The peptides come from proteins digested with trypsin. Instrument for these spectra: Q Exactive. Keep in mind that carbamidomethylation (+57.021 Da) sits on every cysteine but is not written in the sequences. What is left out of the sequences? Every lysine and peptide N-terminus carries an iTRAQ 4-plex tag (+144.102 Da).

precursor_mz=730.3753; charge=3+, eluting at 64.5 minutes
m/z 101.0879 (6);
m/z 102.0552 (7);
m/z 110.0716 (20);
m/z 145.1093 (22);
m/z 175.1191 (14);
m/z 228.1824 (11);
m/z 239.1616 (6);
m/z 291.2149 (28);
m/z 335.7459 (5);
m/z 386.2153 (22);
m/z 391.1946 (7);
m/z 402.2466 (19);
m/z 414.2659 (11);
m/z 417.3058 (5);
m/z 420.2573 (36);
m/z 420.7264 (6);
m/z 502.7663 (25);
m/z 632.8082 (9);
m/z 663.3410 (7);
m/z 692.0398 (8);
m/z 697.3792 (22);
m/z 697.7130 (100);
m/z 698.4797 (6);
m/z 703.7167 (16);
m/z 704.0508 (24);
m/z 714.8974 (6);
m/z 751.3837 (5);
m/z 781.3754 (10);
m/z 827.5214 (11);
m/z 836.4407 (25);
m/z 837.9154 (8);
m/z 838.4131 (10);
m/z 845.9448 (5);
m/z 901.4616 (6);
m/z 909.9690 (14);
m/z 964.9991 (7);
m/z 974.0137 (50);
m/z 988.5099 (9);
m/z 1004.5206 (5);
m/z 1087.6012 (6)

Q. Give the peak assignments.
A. 291.2149: y_1; 420.2573: y_2; 663.3410: y_4; 1004.5206: y_7; 502.7663: y_7++; 632.8082: y_9++; 417.3058: b_1; 697.3792: b_3; 402.2466: y_2-H2O; 781.3754: y_12-H3PO4++; 837.9154: y_13-H3PO4++; 698.4797: b_4-H3PO4; 827.5214: b_5-H3PO4; 414.2659: b_5-H3PO4++; 1087.6012: b_7-H3PO4; 714.8974: b_10-H3PO4++; 836.4407: b_12-H3PO4++; 697.7130: p-H3PO4+++; 102.0552: E immonium; 145.1093: intact tag; 838.4131: y_13-H3PO4++ isotope

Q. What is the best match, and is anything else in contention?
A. KIS[+79.9663]VEMEGQRQDEK
Confidence: 99%
Other contenders: none